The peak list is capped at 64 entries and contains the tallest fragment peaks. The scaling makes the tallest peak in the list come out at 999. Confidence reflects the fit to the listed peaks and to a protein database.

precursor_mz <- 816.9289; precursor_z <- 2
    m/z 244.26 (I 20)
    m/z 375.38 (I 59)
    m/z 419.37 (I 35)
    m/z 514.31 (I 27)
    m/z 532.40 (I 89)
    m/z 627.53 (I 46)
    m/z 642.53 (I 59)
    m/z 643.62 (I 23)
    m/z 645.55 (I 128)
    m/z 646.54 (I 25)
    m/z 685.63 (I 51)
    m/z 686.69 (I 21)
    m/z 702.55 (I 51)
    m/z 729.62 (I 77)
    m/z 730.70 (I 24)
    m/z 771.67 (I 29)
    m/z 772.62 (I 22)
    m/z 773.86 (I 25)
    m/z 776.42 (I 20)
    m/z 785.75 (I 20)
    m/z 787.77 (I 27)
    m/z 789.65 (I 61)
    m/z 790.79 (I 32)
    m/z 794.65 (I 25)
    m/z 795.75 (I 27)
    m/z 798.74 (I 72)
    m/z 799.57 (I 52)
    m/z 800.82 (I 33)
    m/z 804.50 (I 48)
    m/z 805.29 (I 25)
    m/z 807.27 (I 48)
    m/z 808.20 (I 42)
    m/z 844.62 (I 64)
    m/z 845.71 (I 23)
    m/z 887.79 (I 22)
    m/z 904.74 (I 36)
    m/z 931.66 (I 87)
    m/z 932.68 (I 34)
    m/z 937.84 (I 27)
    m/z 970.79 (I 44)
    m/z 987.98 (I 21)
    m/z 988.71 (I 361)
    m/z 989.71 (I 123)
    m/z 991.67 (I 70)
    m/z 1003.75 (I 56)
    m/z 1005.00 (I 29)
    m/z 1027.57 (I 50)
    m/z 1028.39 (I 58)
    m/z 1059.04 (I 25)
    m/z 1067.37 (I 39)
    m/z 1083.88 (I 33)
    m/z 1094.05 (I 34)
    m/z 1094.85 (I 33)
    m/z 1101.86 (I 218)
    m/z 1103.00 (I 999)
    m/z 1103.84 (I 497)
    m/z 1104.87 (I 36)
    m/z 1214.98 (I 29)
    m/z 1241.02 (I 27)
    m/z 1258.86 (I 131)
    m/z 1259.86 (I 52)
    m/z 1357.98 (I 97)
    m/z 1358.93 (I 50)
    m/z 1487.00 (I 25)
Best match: SAM(+15.99)LILGSDSPAVVEK
Conf.: near certain, 99%
Could also be: none
Modifications: oxidation on M3
Elemental formula: C70H121N17O25S
Calculated mass: 1631.8440 Da
Intensity explained: 45%
Bond coverage: 10 of 15
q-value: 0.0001
Ion assignments: y3 (375.38) | b4 (419.37) | b5 (532.40) | b6-H2O (627.53) | y6 (642.53) | y6 iso1 (643.62) | b6 (645.55) | b6 iso1 (646.54) | b7 (702.55) | y7 (729.62) | y7 iso1 (730.70) | b8-H2O (771.67) | b8 (789.65) | b8 iso1 (790.79) | y8 (844.62) | y8 iso1 (845.71) | b9 (904.74) | y9 (931.66) | y9 iso1 (932.68) | y10 (988.71) | y10 iso1 (989.71) | b10 (991.67) | y11 (1101.86) | y12 (1214.98) | b13 (1258.86) | b13 iso1 (1259.86) | b14 (1357.98) | b14 iso1 (1358.93) | b15 (1487.00)

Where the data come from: Organism(s): Selaginella moellendorffii. Sample conditions: run type: fraction series; material: green tissue; extract: native protein extract, size exclusion chromatography; fraction: SEC fraction 26. Enzymatic digestion was performed using trypsin. MS used: Orbitrap Fusion Lumos. The fragment scans are low resolution (about ±0.5 m/z).